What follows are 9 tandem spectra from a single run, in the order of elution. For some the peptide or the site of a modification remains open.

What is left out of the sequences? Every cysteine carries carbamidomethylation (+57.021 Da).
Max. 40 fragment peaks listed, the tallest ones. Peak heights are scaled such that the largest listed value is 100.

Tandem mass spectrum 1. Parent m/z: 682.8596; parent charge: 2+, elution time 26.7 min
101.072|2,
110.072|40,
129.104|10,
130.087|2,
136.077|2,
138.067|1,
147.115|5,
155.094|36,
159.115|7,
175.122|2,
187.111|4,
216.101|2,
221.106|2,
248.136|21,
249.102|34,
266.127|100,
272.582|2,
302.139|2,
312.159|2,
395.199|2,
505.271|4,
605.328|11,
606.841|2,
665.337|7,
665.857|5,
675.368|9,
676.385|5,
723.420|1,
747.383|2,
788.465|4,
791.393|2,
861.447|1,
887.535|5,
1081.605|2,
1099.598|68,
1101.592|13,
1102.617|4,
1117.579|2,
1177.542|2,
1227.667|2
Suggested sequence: HQPDVIGLQETK
P(correct): 99%
Alternatives: none
Monoisotopic mass: 1363.7096 Da
Bond coverage: 9 of 11
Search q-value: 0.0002
Protein: Exodeoxyribonuclease III (xthA, P09030)
Residues: 25-36
Precursor neutral mass: 1363.705 Da
Marked peaks: 147.115: y1, 505.271: y4, 675.368: y6, 788.465: y7, 887.535: y8, 1099.598: y10, 1227.667: y11, 266.127: b2, 747.383: b7, 1117.579: b10, 129.104: y1-18, 130.087: y1-17, 1081.605: y10-18, 605.328: y11-18^2, 249.102: b2-17, 312.159: int PDV, 101.072: immonium Q, 110.072: immonium H

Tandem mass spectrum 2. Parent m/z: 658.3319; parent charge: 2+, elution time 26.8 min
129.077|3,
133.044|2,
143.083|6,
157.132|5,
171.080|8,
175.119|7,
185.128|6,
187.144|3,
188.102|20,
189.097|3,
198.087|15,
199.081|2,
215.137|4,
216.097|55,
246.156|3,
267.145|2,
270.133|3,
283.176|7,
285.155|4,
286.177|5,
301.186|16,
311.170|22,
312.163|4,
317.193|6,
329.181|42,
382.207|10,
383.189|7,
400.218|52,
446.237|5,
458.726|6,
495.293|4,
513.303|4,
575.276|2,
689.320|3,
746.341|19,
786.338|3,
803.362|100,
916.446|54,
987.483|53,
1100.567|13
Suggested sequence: NTLAIGGNEEAAR
P(correct): 99%
Alternatives: none
Monoisotopic mass: 1314.6528 Da
Bond coverage: 11 of 12
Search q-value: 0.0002
Protein: L-arabinose transport system permease protein AraH (araH, P0AE26)
Residues: 199-211
Precursor neutral mass: 1314.649 Da
Marked peaks: 175.119: y1, 246.156: y2, 317.193: y3, 446.237: y4, 575.276: y5, 689.320: y6, 746.341: y7, 803.362: y8, 916.446: y9, 458.726: y9^2, 987.483: y10, 1100.567: y11, 216.097: b2, 329.181: b3, 400.218: b4, 513.303: b5, 786.338: y8-17, 198.087: b2-18, 311.170: b3-18, 382.207: b4-18, 383.189: b4-17, 495.293: b5-18, 188.102: a2, 301.186: a3, 143.083: int AA, 157.132: int LA-28, 185.128: int LA, 187.144: int TL-28, 215.137: int TL, 286.177: int TLA

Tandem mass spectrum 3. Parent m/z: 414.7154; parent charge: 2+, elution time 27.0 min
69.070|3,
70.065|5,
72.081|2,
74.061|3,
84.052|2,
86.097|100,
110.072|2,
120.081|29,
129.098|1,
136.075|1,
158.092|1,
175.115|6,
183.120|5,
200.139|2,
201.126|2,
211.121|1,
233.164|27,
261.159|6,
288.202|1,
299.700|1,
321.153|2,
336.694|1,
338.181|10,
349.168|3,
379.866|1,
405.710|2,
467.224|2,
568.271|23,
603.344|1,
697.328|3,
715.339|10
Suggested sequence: not identified
Precursor neutral mass: 827.416 Da

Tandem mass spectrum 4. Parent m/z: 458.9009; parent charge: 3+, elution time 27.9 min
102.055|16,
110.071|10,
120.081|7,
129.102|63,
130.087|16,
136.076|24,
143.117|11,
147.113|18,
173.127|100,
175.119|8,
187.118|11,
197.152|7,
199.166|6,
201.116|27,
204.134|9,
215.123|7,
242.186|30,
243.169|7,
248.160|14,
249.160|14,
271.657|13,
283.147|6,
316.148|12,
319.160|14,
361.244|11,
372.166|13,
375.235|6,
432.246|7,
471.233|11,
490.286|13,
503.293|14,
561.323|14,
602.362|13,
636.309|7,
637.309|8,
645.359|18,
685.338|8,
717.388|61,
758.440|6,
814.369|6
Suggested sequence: AYHVVDEAELTK
P(correct): 99%
Alternatives: none
Monoisotopic mass: 1373.6827 Da
Bond coverage: 7 of 11
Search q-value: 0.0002
Protein: Uncharacterized tRNA/rRNA methyltransferase YfiF (yfiF, P0AGJ6)
Residues: 153-164
Precursor neutral mass: 1373.681 Da
Marked peaks: 147.113: y1, 248.160: y2, 361.244: y3, 490.286: y4, 561.323: y5, 372.166: b3, 471.233: b4, 814.369: b7, 129.102: y1-18, 130.087: y1-17, 102.055: immonium E, 110.071: immonium H, 136.076: immonium Y
Another precursor seems to contribute: SIDVQISR/2 at m/z 459.26, with 175.119: y1, 316.148: b3, 375.235: y3, 503.293: y4, 602.362: y5, 717.388: y6

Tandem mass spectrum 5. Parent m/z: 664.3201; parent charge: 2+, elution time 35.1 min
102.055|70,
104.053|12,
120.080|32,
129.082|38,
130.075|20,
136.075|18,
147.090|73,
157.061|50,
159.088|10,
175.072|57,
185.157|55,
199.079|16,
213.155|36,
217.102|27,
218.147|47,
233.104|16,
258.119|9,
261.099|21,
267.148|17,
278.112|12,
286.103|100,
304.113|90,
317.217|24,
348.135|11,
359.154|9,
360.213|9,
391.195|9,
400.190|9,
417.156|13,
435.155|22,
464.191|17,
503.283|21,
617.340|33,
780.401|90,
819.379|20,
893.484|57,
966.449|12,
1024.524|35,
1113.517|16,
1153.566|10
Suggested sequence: SSEMLYNWVAK
P(correct): 99%
Alternatives: none
Monoisotopic mass: 1326.6278 Da
Bond coverage: 7 of 10
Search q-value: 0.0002
Protein: L-arabinose-binding periplasmic protein (araF, P02924)
Residues: 286-296
Precursor neutral mass: 1326.626 Da
Marked peaks: 218.147: y2, 317.217: y3, 617.340: y5, 780.401: y6, 893.484: y7, 1024.524: y8, 1153.566: y9, 175.072: b2, 304.113: b3, 435.155: b4, 157.061: b2-18, 286.103: b3-18, 278.112: int YN, 391.195: int LYN, 464.191: int YNW, 102.055: immonium E, 104.053: immonium M, 136.075: immonium Y

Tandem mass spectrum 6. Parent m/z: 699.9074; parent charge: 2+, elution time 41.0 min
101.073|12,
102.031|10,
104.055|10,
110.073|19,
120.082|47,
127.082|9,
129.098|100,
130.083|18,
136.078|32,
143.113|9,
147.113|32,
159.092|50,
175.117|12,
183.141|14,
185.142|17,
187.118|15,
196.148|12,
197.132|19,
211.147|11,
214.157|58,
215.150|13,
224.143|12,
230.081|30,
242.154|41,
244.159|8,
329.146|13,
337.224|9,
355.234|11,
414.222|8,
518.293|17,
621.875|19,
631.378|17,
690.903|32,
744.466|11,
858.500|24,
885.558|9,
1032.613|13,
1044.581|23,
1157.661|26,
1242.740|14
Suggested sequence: QILWNLISNAVK
P(correct): 99%
Alternatives: none
Monoisotopic mass: 1397.8031 Da
Bond coverage: 7 of 11
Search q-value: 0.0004
Protein: Aerobic respiration control sensor protein ArcB (arcB, P58363)
Residues: 401-412
Precursor neutral mass: 1397.800 Da
Marked peaks: 147.113: y1, 518.293: y5, 631.378: y6, 744.466: y7, 858.500: y8, 1044.581: y9, 1157.661: y10, 242.154: b2, 355.234: b3, 224.143: b2-18, 337.224: b3-18, 101.073: a1, 214.157: a2, 690.903: parent-18^2, 159.092: immonium W

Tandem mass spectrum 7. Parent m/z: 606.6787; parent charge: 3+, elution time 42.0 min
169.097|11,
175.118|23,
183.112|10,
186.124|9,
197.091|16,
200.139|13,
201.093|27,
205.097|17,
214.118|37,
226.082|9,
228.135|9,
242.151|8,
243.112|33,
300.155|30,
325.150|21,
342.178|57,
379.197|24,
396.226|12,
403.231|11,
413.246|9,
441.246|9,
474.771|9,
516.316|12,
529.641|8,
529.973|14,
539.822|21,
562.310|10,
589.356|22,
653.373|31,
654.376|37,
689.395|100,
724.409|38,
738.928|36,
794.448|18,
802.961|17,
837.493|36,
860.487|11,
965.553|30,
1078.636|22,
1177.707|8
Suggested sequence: VNQVAEVLQLAHLLDR
P(correct): 99%
Alternatives: none
Monoisotopic mass: 1817.0159 Da
Bond coverage: 12 of 15
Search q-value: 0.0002
Protein: Maltose/maltodextrin import ATP-binding protein MalK (malK, P68188)
Residues: 114-129
Precursor neutral mass: 1817.014 Da
Marked peaks: 175.118: y1, 403.231: y3, 516.316: y4, 653.373: y5, 724.409: y6, 837.493: y7, 965.553: y8, 1078.636: y9, 539.822: y9^2, 1177.707: y10, 589.356: y10^2, 689.395: y12^2, 738.928: y13^2, 802.961: y14^2, 214.118: b2, 342.178: b3, 441.246: b4, 474.771: y8-17^2, 794.448: y14-17^2, 197.091: b2-17, 325.150: b3-17, 186.124: a2, 200.139: int QV-28, 228.135: int QV, 242.151: int LQ, 300.155: int VAE

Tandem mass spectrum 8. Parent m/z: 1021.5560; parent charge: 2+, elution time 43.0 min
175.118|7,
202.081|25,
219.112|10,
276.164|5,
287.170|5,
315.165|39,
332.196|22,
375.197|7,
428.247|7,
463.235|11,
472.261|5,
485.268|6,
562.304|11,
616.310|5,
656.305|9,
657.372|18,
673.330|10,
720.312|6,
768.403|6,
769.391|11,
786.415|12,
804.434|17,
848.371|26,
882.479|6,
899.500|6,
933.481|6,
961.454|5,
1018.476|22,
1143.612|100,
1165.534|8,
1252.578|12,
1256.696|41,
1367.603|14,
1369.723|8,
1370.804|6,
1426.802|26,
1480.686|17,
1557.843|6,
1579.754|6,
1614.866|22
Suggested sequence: SNLIGMGILPLEFPQGVTR
P(correct): 99%
Alternatives: none
Monoisotopic mass: 2041.1030 Da
Bond coverage: 13 of 18
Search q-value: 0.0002
Protein: Aconitate hydratase A (acnA, P25516)
Residues: 804-822
Precursor neutral mass: 2041.097 Da
Marked peaks: 175.118: y1, 276.164: y2, 657.372: y6, 804.434: y7, 933.481: y8, 1143.612: y10, 1256.696: y11, 1426.802: y13, 1557.843: y14, 1614.866: y15, 202.081: b2, 315.165: b3, 428.247: b4, 485.268: b5, 616.310: b6, 673.330: b7, 786.415: b8, 899.500: b9, 656.305: b7-17, 768.403: b8-18, 769.391: b8-17, 882.479: b9-17, 287.170: a3
Another precursor seems to contribute: AFIMVLDSFGIGATEDAER/2 at m/z 1021.50, with 219.112: b2, 332.196: b3, 375.197: y3, 463.235: b4, 562.304: b5, 720.312: y6, 848.371: y8, 961.454: y9, 1018.476: y10, 1252.578: y12, 1367.603: y13, 1480.686: y14, 1579.754: y15

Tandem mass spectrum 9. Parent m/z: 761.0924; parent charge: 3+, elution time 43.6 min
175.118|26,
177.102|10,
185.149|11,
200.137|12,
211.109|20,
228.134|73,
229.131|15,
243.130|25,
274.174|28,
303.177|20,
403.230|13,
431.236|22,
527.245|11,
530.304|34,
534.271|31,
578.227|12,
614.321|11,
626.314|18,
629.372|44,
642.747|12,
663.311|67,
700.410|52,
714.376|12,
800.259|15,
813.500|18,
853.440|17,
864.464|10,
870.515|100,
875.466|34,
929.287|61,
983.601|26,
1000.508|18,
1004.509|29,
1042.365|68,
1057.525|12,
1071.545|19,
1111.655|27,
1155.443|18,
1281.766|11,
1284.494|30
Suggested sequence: VQPGDSVAVFGLGAIGLAVVQGAR
P(correct): 99%
Alternatives: none
Monoisotopic mass: 2280.2590 Da
Bond coverage: 14 of 23
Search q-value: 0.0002
Protein: S-(hydroxymethyl)glutathione dehydrogenase (frmA, Q8X5J4)
Residues: 184-207
Precursor neutral mass: 2280.255 Da
Marked peaks: 175.118: y1, 303.177: y3, 431.236: y4, 530.304: y5, 629.372: y6, 700.410: y7, 813.500: y8, 870.515: y9, 983.601: y10, 1111.655: y12, 1281.766: y14, 228.134: b2, 853.440: b9, 1000.508: b10, 1057.525: b11, 229.131: y2-17, 211.109: b2-17, 200.137: a2, 527.245: int PGDSVA

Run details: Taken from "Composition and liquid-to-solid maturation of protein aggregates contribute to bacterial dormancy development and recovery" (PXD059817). The sample material stems from Escherichia coli. Cells lysed by homogenizer and sonication; aggregate pellet washed with Triton X-100/deoxycholate, solubilized in 8 M urea, reduced, alkylated, trypsin digested, C18 cleaned; nano-LC C18 reverse phase, Q Exactive HF positive mode DDA top 10. Experimental condition: material: cells; extract: insoluble protein aggregates (detergent-washed pellet). Enzyme used for proteolysis: trypsin. The instrument was Q Exactive HF.